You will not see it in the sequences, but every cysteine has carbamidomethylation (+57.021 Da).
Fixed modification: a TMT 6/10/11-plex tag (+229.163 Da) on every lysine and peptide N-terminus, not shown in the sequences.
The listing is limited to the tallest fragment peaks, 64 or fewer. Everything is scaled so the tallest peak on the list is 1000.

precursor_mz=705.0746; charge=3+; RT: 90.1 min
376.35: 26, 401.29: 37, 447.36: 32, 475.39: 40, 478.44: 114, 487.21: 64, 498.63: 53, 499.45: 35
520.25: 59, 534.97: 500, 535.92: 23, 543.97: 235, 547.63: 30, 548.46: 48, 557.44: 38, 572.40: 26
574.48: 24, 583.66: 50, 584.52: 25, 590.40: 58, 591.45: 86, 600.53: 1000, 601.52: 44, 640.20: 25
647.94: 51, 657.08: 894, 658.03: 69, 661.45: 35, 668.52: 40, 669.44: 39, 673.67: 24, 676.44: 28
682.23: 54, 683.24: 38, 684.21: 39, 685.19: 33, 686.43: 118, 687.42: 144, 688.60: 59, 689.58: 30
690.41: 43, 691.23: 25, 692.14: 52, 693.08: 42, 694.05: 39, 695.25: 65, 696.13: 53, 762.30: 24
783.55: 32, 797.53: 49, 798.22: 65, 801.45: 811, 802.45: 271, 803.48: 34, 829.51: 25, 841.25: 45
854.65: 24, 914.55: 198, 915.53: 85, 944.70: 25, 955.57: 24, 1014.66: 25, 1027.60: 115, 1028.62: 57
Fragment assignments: 520.25 [y4+], 534.97 [b9-H2O++], 543.97 [b9++], 591.45 [y5+ or b10-H2O++], 600.53 [b10++], 657.08 [y12++ or b11++], 686.43 [y6-H2O+], 687.42 [y6-NH3+], 688.60 [y6-NH3+ isotope], 801.45 [y7+ or b6+], 914.55 [y8+], 915.53 [y8+ isotope], 955.57 [b8-H2O+], 1027.60 [y9+], 1028.62 [y9+ isotope]
Likeliest peptide: QSTAIAATLLLPLASEER (confidence 90%)
Modified residues: only the fixed ones; Monoisotopic mass: 2112.1993 Da; Error: +1.3 ppm; Share of listed intensity explained: 66%; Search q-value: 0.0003; Order not shown by the fragments: Q1-L9, L11-A14, S15-R18

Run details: Sample species: Synechococcus elongatus PCC 7942 = FACHB-805. Proteins were digested with trypsin. How were the spectra acquired? On Orbitrap Fusion Lumos, using CID. Expect fragment mass errors of up to 0.5 m/z.